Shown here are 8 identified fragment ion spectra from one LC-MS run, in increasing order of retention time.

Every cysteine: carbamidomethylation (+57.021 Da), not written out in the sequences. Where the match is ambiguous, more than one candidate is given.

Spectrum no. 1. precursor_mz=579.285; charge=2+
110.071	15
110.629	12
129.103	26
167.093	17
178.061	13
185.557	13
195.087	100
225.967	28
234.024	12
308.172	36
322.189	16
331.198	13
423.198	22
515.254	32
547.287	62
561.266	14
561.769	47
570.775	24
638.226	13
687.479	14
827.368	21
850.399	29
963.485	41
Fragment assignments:
  331.198 y3
  850.399 y7
  963.485 y8
  195.087 b2
  308.172 b3
  423.198 b4
  827.368 b7
  129.103 y1-H2O
  167.093 a2
  547.287 precursor-CH4SO++
  570.775 precursor-NH3++
  110.071 imm(H)
Peptide: GHLDKM[+15.9949]EPSK, good

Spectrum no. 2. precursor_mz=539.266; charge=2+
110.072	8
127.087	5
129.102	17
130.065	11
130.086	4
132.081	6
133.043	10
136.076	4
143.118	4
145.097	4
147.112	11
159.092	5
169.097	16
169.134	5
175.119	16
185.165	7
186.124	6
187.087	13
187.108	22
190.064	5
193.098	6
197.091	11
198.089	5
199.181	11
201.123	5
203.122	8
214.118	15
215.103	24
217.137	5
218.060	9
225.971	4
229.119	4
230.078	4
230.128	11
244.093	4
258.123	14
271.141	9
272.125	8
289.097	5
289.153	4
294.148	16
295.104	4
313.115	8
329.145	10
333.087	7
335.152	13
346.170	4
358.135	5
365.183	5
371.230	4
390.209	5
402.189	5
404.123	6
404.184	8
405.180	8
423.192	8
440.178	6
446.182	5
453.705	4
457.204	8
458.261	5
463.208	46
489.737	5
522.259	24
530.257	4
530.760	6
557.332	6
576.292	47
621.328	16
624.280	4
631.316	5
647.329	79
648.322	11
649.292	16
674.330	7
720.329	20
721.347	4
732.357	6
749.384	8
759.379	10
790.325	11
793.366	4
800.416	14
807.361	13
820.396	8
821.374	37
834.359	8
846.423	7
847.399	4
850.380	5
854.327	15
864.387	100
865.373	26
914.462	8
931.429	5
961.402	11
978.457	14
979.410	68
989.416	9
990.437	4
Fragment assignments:
  147.112 y1
  294.148 y2
  423.192 y3
  522.259 y4
  621.328 y5
  749.384 y6
  978.457 y8
  489.737 y8++
  214.118 b2
  329.145 b3
  457.204 b4
  931.429 b8
  129.102 y1-H2O
  130.086 y1-NH3
  405.180 y3-H2O
  458.261 y4-CH4SO
  557.332 y5-CH4SO
  732.357 y6-NH3
  800.416 y7-CH4SO
  914.462 y8-CH4SO
  197.091 b2-NH3
  440.178 b4-NH3
  186.124 a2
  530.257 precursor-H2O++
  530.760 precursor-NH3++
Peptide: VNDQVVEM[+15.9949]K, firm

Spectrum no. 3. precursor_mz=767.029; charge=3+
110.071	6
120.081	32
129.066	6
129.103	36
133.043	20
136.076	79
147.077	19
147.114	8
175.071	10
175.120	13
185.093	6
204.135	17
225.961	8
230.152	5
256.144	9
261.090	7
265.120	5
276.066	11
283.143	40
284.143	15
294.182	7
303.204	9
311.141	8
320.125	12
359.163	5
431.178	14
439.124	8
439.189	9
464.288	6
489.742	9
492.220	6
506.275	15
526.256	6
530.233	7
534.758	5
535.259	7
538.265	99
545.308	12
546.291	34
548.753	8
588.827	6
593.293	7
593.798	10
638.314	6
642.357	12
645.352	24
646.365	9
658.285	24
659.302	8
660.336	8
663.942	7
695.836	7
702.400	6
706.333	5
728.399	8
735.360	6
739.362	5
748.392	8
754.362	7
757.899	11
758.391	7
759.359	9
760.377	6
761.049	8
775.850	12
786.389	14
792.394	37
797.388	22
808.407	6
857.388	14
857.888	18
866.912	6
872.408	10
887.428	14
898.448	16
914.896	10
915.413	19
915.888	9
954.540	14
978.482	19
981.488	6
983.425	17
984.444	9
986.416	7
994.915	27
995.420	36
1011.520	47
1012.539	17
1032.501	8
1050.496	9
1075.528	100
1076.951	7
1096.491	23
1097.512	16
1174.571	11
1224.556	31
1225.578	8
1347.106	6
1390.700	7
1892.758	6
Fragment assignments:
  147.114 y1
  204.135 y2
  303.204 y3
  546.291 y6
  645.352 y7
  792.394 y8
  978.482 y9
  489.742 y9++
  1075.528 y10
  538.265 y10++
  866.912 y16++
  981.488 y18++
  175.071 b2
  439.189 b4
  284.143 b5++
  983.425 b9
  492.220 b9++
  1096.491 b10
  548.753 b10++
  1224.556 b11
  754.362 b13++
  129.103 y1-H2O
  728.399 y8-CH4SO
  593.293 y11-H2O++
  857.888 y16-H2O++
  1097.512 y20-H2O++
  320.125 b3-H2O
  1032.501 b10-CH4SO
  147.077 a2
  230.152 internal TK
  265.120 internal YT
  431.178 internal PWM[+15.9949]
  530.233 internal PM[+15.9949]DGL
  658.285 internal PM[+15.9949]DGLQ
  136.076 imm(Y)
  593.798 y11-H2O++ isotope
Peptide: SSYTKPM[+15.9949]DGLQPWM[+15.9949]VGGEVGK, firm

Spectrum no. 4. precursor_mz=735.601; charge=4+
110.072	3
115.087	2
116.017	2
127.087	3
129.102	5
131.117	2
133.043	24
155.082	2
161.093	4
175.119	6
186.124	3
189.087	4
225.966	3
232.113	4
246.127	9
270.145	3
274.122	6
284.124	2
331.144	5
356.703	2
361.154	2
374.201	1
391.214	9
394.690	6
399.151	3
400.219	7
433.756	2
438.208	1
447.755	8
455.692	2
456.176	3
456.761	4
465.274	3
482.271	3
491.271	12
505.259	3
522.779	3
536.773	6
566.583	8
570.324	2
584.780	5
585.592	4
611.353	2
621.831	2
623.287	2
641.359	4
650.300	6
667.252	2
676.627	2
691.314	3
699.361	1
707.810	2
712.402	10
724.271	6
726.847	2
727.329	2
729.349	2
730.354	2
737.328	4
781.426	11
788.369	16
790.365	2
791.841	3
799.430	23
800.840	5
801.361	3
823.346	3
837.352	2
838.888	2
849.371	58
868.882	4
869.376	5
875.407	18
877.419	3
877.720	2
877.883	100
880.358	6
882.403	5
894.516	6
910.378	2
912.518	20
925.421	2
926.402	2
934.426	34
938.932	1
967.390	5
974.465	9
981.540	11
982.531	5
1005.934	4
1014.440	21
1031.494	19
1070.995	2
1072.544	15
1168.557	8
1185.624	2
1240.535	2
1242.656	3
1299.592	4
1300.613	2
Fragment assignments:
  175.119 y1
  505.259 y4
  691.314 y6
  788.369 y7
  394.690 y7++
  875.407 y8
  438.208 y8++
  974.465 y9
  1031.494 y10
  1168.557 y11
  584.780 y11++
  1299.592 y12
  650.300 y12++
  707.810 y13++
  800.840 y15++
  849.371 y16++
  566.583 y16+++
  877.883 y17++
  585.592 y17+++
  934.426 y18++
  623.287 y18+++
  1014.440 y19++
  676.627 y19+++
  1070.995 y20++
  189.087 b2
  374.201 b4
  570.324 b6
  641.359 b7
  712.402 b8
  356.703 b8++
  799.430 b9
  400.219 b9++
  912.518 b10
  456.761 b10++
  1072.544 b11
  536.773 b11++
  1185.624 b12
  1242.656 b13
  621.831 b13++
  727.329 y14-H2O++
  791.841 y15-H2O++
  868.882 y17-H2O++
  869.376 y17-NH3++
  925.421 y18-H2O++
  1005.934 y19-NH3++
  781.426 b9-H2O
  391.214 b9-H2O++
  894.516 b10-H2O
  447.755 b10-H2O++
  877.419 b18-H2O++
  161.093 a2
  127.087 internal GP-CO
  155.082 internal GP
  186.124 internal GK
  246.127 internal LC-CO
  274.122 internal LC
  284.124 internal GPE
  331.144 internal CIG
  361.154 internal SLC
  399.151 internal PEGD
  667.252 internal PEGDMH
  110.072 imm(H)
  133.043 imm(C(cam))
Peptide: TSGKPVAASLCIGPEGDMHGVSPGECAVR, firm

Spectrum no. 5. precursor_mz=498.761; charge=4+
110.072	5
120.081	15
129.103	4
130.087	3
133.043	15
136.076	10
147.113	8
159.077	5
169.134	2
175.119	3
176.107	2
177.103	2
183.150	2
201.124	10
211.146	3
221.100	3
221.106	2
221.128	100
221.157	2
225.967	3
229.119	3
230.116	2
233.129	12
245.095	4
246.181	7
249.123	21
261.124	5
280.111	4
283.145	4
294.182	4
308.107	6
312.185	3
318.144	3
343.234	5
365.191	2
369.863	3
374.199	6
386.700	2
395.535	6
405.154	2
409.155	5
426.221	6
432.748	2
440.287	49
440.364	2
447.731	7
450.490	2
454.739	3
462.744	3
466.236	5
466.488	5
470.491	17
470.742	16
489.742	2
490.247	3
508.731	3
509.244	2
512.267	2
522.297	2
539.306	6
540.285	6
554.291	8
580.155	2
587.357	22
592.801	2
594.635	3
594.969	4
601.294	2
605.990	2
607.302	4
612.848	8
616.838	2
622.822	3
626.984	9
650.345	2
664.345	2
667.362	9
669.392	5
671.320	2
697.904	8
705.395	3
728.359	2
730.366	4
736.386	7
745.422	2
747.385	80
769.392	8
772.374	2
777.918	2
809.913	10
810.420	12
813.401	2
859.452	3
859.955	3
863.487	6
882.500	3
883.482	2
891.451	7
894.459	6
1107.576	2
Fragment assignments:
  175.119 y1
  426.221 y3
  539.306 y4
  667.362 y5
  863.487 y7
  1107.576 y9
  554.291 y9++
  369.863 y9+++
  622.822 y10++
  736.386 y12++
  809.913 y13++
  540.285 y13+++
  891.451 y14++
  594.635 y14+++
  626.984 y15+++
  470.491 y15++++
  211.146 b2
  650.345 y5-NH3
  777.918 y13-CH4SO++
  859.452 y14-CH4SO++
  183.150 a2
  110.072 imm(H)
  120.081 imm(F)
  136.076 imm(Y)
  470.742 y15++++ isotope
  594.969 y14+++ isotope
  810.420 y13++ isotope
  859.955 y14-CH4SO++ isotope
Peptide: IPYFNIHPM[+15.9949]PVQLNHR, firm
Likely interfering peptide: TFCFPPVK, 2+, precursor 498.25. Ions: y1 147.113, y2 246.181, b2 249.123, y3 343.234, b3 409.155, y4 440.287, y5 587.357, y6 747.385, y7 894.459

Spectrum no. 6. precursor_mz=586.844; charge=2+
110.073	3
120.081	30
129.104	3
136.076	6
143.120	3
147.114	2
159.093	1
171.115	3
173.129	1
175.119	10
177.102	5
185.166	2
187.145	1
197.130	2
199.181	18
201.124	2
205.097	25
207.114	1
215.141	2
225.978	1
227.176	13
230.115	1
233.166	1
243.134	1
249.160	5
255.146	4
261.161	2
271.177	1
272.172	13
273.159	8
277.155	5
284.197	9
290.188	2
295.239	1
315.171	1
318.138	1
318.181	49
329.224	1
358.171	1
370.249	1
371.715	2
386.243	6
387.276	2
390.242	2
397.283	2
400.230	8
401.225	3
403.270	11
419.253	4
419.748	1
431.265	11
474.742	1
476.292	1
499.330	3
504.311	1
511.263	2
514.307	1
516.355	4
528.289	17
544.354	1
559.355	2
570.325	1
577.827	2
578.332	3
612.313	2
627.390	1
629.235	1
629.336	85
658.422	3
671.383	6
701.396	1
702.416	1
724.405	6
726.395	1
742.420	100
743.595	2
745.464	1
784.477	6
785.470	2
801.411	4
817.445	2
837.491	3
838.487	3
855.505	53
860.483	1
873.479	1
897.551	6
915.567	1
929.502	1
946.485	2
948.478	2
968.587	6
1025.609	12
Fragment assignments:
  175.119 y1
  272.172 y2
  400.230 y3
  528.289 y4
  629.336 y5
  315.171 y5++
  742.420 y6
  371.715 y6++
  855.505 y7
  968.587 y8
  1025.609 y9
  205.097 b2
  318.181 b3
  431.265 b4
  544.354 b5
  255.146 y2-NH3
  511.263 y4-NH3
  612.313 y5-NH3
  724.405 y6-H2O
  837.491 y7-H2O
  419.253 y7-H2O++
  627.390 b6-H2O
  177.102 a2
  290.188 a3
  403.270 a4
  516.355 a5
  578.332 precursor-NH3++
  187.145 internal LT-CO
  197.130 internal LT-H2O
  199.181 internal LL-CO
  215.141 internal LT
  227.176 internal LL
  230.115 internal TQ
  284.197 internal GLL
  358.171 internal TQQ
  397.283 internal GLLL
  120.081 imm(F)
Peptide: FGLLLTQQPR, firm

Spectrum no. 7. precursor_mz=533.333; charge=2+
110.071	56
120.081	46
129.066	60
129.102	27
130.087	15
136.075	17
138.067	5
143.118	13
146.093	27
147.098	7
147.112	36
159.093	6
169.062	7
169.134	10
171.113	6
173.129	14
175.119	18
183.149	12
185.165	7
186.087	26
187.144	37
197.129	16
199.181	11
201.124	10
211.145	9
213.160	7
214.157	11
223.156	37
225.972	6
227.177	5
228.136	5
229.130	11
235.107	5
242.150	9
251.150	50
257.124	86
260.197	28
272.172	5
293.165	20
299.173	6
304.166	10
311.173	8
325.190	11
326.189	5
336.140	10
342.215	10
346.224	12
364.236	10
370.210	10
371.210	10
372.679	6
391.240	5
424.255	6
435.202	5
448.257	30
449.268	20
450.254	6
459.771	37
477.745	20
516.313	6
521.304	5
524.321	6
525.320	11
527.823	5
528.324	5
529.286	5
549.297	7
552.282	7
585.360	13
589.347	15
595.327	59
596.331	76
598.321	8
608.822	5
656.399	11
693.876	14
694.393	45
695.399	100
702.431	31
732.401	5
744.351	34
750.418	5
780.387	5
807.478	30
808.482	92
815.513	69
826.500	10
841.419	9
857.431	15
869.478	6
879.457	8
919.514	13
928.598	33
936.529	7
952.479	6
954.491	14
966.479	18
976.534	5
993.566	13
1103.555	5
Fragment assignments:
  175.119 y1
  272.172 y2
  589.347 y5
  702.431 y6
  815.513 y7
  928.598 y8
  251.150 b2
  364.236 b3
  346.224 b3-H2O
  223.156 a2
  110.071 imm(H)
  120.081 imm(F)
Peptide: HLILGLFPR, firm

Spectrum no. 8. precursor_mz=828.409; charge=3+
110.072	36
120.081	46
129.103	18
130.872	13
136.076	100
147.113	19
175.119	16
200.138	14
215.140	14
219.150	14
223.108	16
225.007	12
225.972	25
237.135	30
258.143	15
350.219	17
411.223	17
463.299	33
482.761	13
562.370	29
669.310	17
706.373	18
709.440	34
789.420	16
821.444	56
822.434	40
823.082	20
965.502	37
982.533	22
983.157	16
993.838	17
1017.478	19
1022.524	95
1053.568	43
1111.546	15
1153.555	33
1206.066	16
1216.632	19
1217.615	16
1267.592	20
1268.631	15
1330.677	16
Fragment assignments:
  147.113 y1
  821.444 y7
  411.223 y7++
  965.502 y9
  1022.524 y10
  1153.555 y11
  1267.592 y12
  237.135 b2
  350.219 b3
  463.299 b4
  562.370 b5
  709.440 b6
  982.533 b9
  1053.568 b10
  1216.632 b11
  1330.677 b12
  129.103 y1-H2O
  258.143 y2-H2O
  706.373 y6-H2O
  482.761 b9-H2O++
  110.072 imm(H)
  120.081 imm(F)
  136.076 imm(Y)
Peptide: HVIIVFTDGAYNMGGSPTFTVEK, good

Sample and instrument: The biological source of the sample is Scophthalmus maximus. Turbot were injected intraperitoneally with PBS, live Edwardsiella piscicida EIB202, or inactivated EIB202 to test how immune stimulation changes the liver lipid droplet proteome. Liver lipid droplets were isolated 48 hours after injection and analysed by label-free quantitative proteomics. Experimental condition: material: liver lipid droplets; time: 48 hours post-injection; treatment: PBS injection (control). The proteins underwent trypsin digestion. Acquired on Q Exactive HF with HCD.